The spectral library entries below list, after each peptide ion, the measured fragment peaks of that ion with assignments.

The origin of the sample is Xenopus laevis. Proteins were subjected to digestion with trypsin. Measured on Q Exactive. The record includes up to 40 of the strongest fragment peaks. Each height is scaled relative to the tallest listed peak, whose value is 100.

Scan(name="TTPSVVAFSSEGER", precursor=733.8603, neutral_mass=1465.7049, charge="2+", peaks=[(115.08,14),(120.08,22,"F immonium"),(123.08,13),(129.10,20),(130.09,23),(147.11,13),(157.10,19),(167.08,21),(169.09,20),(175.11,35),(185.09,35,"b_2-18"),(203.10,24,"b_2"),(212.10,11),(232.07,15),(242.15,13),(266.15,47,"internal-PSV-18"),(284.16,47,"internal-PSV"),(355.24,18),(361.18,9,"y_3"),(369.15,16),(383.23,27,"internal-PSVV"),(387.20,58),(399.20,11),(411.20,11),(436.26,9),(454.27,13,"internal-PSVVA"),(468.24,9,"b_5-18"),(577.26,12,"y_5"),(632.81,48,"y_12(2+)"),(664.29,38,"y_6"),(811.36,66,"y_7"),(848.07,11),(871.51,9),(882.40,100,"y_8"),(948.40,11),(981.46,91,"y_9"),(983.92,19),(1080.53,22,"y_10"),(1167.57,22,"y_11"),(1264.62,40,"y_12")])
Match confidence: 0.99